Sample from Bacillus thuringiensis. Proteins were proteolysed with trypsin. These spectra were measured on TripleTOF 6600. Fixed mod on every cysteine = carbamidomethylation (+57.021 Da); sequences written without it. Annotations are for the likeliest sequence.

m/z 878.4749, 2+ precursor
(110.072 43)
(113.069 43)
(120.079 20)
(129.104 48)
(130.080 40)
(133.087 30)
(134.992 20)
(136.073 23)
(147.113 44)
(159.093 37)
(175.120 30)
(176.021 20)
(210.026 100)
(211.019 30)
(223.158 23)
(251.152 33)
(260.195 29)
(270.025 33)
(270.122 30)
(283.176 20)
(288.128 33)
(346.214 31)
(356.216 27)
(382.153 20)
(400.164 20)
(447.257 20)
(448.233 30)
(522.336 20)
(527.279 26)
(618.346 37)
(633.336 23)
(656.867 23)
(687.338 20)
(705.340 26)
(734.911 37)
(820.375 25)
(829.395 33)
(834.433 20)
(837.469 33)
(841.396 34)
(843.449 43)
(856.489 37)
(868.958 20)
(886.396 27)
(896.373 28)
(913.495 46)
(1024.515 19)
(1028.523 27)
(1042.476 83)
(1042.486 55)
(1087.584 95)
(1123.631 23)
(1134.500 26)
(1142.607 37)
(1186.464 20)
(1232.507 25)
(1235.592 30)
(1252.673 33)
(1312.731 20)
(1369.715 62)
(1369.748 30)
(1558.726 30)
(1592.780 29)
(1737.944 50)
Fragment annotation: {"y1": 147.113, "y4": 447.257, "y8": 843.449, "y10": 1087.584, "y12": 1312.731, "y12 2+": 656.867, "y13": 1369.748, "y14 2+": 734.911, "b8": 913.495, "b10": 1123.631, "b11": 1252.673, "b2-H2O": 270.122, "int(GPK)": 283.176, "imm. F": 120.079, "imm. W": 159.093}
Sequence: WTVGPKPFPIEGTQAK
Confidence: confident, 99%
Molecular formula: C83H126N20O22
Precursor error: -0.2 ppm
Measured neutral mass: 1754.935 Da